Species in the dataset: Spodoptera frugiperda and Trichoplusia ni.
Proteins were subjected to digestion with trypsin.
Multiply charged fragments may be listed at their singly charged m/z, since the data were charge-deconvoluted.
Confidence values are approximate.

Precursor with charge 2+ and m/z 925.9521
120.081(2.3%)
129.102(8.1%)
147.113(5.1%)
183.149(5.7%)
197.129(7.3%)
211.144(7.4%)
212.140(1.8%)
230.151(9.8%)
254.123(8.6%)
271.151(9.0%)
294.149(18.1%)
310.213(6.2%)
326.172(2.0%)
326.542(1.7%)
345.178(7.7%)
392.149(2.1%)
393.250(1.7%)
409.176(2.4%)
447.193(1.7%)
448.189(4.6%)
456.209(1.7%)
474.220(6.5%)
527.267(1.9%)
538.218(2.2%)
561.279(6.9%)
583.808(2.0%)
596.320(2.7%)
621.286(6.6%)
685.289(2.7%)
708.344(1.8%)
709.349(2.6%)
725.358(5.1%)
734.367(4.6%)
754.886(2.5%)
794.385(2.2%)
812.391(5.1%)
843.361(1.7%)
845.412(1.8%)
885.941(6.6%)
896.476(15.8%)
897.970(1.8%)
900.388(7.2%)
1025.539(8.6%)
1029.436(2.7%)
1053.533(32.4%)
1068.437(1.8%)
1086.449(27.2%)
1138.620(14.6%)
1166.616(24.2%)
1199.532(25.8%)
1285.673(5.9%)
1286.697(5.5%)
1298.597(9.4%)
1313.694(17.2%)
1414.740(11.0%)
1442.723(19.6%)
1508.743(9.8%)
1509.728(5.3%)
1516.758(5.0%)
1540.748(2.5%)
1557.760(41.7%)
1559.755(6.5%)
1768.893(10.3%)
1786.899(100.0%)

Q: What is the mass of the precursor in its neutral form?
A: (m/z − 1.00728) × 2 = 1849.890 Da.

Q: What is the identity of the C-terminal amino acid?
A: Lysine [K].

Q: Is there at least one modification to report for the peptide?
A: Yes, report oxidation on M14.

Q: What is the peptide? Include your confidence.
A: NRPVEESLQLFEDM[+15.9949]K, probability 99%

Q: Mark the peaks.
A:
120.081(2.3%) imm F
129.102(8.1%) y_1-H2O
147.113(5.1%) y_1
183.149(5.7%) ?
197.129(7.3%) ?
211.144(7.4%) ?
212.140(1.8%) ?
230.151(9.8%) y_2-CH4SO
254.123(8.6%) b_2-NH3
271.151(9.0%) b_2
294.149(18.1%) y_2
310.213(6.2%) ?
326.172(2.0%) internal-PVE
326.542(1.7%) ?
345.178(7.7%) y_3-CH4SO
392.149(2.1%) y_3-NH3
393.250(1.7%) ?
409.176(2.4%) y_3
447.193(1.7%) ?
448.189(4.6%) ?
456.209(1.7%) ?
474.220(6.5%) y_4-CH4SO
527.267(1.9%) b_9 2+
538.218(2.2%) y_4
561.279(6.9%) ?
583.808(2.0%) b_10 2+
596.320(2.7%) b_5
621.286(6.6%) y_5-CH4SO
685.289(2.7%) y_5
708.344(1.8%) ?
709.349(2.6%) ?
725.358(5.1%) b_6
734.367(4.6%) ?
754.886(2.5%) ?
794.385(2.2%) b_7-H2O
812.391(5.1%) b_7
843.361(1.7%) ?
845.412(1.8%) ?
885.941(6.6%) ?
896.476(15.8%) ?
897.970(1.8%) ?
900.388(7.2%) ?
1025.539(8.6%) a_9
1029.436(2.7%) ?
1053.533(32.4%) b_9
1068.437(1.8%) ?
1086.449(27.2%) ?
1138.620(14.6%) a_10
1166.616(24.2%) b_10
1199.532(25.8%) ?
1285.673(5.9%) ?
1286.697(5.5%) ?
1298.597(9.4%) ?
1313.694(17.2%) b_11
1414.740(11.0%) a_12
1442.723(19.6%) b_12
1508.743(9.8%) ?
1509.728(5.3%) ?
1516.758(5.0%) y_13-CH4SO
1540.748(2.5%) b_13-NH3
1557.760(41.7%) b_13
1559.755(6.5%) ?
1768.893(10.3%) ?
1786.899(100.0%) ?

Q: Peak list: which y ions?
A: y1, y2, y3, y4 and y5.